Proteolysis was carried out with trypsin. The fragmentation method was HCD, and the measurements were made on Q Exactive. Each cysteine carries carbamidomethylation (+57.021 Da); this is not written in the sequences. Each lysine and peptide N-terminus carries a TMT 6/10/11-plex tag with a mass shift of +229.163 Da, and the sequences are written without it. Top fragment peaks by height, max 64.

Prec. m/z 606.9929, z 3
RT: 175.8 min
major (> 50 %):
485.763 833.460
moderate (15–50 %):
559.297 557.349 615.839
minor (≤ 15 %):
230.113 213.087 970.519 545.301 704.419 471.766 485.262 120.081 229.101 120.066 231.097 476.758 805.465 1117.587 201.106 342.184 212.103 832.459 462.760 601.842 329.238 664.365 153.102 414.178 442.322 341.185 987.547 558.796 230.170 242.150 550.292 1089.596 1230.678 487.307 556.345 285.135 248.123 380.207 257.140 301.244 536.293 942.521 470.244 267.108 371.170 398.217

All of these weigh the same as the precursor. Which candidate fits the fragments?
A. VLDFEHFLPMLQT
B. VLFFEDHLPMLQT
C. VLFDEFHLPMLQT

A fits best. Count the b and y ions that match: 14 for A, 9 for B and 11 for C.

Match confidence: 0.99
Fragment ions:
120.066,y1
120.081,F immonium
201.106,internal PM-CO
229.101,internal PM
230.113,y2-H2O
230.170,intact tag
231.097,y2-NH3
242.150,internal LQ
248.123,y2
257.140,internal HF-CO
267.108,internal EH
285.135,internal HF
301.244,a1
329.238,b1
342.184,internal LPM
398.217,internal HFL
414.178,internal FEH
442.322,b2
470.244,internal PMLQ
476.758,b6-H2O 2+
485.763,b6 2+
550.292,b7-H2O 2+
557.349,b3
559.297,b7 2+
615.839,b8 2+
664.365,b9 2+
704.419,b4
805.465,a5
833.460,b5
942.521,a6
970.519,b6
1089.596,a7
1117.587,b7
1230.678,b8